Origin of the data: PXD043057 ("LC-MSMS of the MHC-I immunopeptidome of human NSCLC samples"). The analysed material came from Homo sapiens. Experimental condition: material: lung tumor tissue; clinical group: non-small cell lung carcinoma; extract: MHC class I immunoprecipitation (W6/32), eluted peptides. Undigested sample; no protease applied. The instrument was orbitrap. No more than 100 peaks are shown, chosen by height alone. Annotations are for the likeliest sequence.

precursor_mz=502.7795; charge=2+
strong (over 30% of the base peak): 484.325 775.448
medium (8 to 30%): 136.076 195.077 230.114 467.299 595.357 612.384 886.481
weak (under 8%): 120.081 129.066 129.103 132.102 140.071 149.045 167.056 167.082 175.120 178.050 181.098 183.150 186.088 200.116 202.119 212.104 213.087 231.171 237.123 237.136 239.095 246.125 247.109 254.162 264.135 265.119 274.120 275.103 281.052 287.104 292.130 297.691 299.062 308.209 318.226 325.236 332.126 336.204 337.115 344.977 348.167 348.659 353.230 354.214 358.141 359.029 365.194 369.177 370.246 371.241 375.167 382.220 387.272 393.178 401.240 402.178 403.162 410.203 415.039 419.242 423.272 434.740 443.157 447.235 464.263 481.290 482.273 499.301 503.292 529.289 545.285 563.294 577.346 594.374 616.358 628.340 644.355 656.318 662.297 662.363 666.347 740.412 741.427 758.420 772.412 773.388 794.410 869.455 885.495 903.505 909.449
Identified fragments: 132.10: y1 +L, 231.17: y2 +V, 387.27: y3 +R, 484.33: y4 +P, 612.38: y5 +Q, 775.45: y6 +Y, 903.51: y7 +Q, 230.11: b2 +TQ, 393.18: b3 +Y, 370.25: y3-NH3, 467.30: y4-NH3, 595.36: y5-NH3, 758.42: y6-NH3, 886.48: y7-NH3, 212.10: b2-H2O, 213.09: b2-NH3, 375.17: b3-H2O, 202.12: a2, 254.16: int(PR), 264.14: int(QY-CO), 292.13: int(QY), 353.23: int(PRV), 382.22: int(QPR), 481.29: int(QPRV), 545.29: int(YQPR), 136.08: immonium Y
First choice: TQYQPRVL, 0.99
PTMs: none; Molecular formula: C45H73N13O13; Theoretical neutral mass: 1003.5451 Da; Matched intensity: 67%; Cleavages seen: 7 of 7; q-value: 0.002; Species: Homo sapiens; Neutral mass: 1003.544 Da